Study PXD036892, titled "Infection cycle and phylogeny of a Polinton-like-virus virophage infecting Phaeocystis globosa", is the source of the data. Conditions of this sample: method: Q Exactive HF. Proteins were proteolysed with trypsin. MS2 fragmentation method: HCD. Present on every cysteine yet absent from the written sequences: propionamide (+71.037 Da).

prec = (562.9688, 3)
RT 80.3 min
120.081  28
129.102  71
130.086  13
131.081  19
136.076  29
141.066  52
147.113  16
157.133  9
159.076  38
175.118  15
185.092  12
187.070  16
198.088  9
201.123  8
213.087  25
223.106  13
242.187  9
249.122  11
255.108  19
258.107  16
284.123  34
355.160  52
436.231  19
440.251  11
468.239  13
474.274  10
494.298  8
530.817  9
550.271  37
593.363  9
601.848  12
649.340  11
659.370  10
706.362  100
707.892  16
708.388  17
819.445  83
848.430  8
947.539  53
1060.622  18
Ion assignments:
y7: 706.362
y8: 819.445
y9: 947.539
b2-18: 141.066
int(ADAP): 355.160
b2: 159.076
y5: 550.271
int(DAP): 284.123
imm(F): 120.081
y4: 436.231
b3-18: 255.108
a2: 131.081
y10: 1060.622
y14^2+ isotope: 708.388
y14^2+: 707.892
int(AD): 187.070
int(ADA): 258.107
y1: 175.118
y6: 649.340
y9^2+: 474.274
y10^2+: 530.817
int(IK): 242.187
Proposed peptide: GTNADAPIKLGVNGFGR
Confidence in the match: 0.99
Calculated mass: 1685.8849 Da
Cleavages seen: 10 of 16
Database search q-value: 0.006
Precursor neutral mass: 1685.885 Da
Order taken from the database: G1-T2, A4-P7, G14-G16